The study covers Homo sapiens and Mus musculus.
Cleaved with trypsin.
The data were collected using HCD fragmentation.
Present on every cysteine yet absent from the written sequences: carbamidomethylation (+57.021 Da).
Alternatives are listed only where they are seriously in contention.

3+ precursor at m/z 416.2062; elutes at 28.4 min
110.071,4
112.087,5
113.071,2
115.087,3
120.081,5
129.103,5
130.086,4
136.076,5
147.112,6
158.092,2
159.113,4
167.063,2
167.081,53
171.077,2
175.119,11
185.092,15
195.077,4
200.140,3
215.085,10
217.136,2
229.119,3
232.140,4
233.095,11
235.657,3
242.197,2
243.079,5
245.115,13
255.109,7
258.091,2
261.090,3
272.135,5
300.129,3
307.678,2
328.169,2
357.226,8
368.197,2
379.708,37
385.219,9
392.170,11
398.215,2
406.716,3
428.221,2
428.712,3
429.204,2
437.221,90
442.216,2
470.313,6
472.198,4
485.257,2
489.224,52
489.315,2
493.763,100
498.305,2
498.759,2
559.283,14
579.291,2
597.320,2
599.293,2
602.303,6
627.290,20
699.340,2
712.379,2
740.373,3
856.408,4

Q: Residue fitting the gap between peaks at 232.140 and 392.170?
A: Between the peaks lies a gap of 160.030, matching cysteine (C) with carbamidomethylation, for which the residue mass is 160.031.

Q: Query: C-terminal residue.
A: Arginine (R)

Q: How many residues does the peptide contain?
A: 10 amino acid residues.

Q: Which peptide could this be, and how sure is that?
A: EMIDRIPCGR
ID confidence: 99%

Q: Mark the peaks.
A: 175.12 -> y1, 232.14 -> y2, 392.17 -> y3, 489.22 -> y4, 245.12 -> y4++, 602.30 -> y5, 379.71 -> y6++, 437.22 -> y7++, 493.76 -> y8++, 559.28 -> y9++, 261.09 -> b2, 428.22 -> b7++, 158.09 -> y1-NH3, 472.20 -> y4-NH3, 856.41 -> y7-NH3, 428.71 -> y7-NH3++, 243.08 -> b2-H2O, 627.29 -> b5-H2O, 740.37 -> b6-H2O, 233.10 -> a2, 229.12 -> int. ID, 258.09 -> int. PC, 272.14 -> int. DR, 385.22 -> int. IDR, 498.31 -> int. IDRI, 112.09 -> imm(R-NH3)

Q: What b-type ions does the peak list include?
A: b2 and b7.

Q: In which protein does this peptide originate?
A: 2,4-dienoyl-CoA reductase [(3E)-enoyl-CoA-producing], mitochondrial (Decr1, Q9CQ62, Mus musculus), residues 261 to 270.

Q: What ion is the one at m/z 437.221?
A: m/z 437.221 is labelled y7++, which refers to the last 7 residues (DRIPCGR), charge 2+.

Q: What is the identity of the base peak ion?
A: Assignment for m/z 493.763: y8++, i.e. the last 8 residues (IDRIPCGR), charge 2+.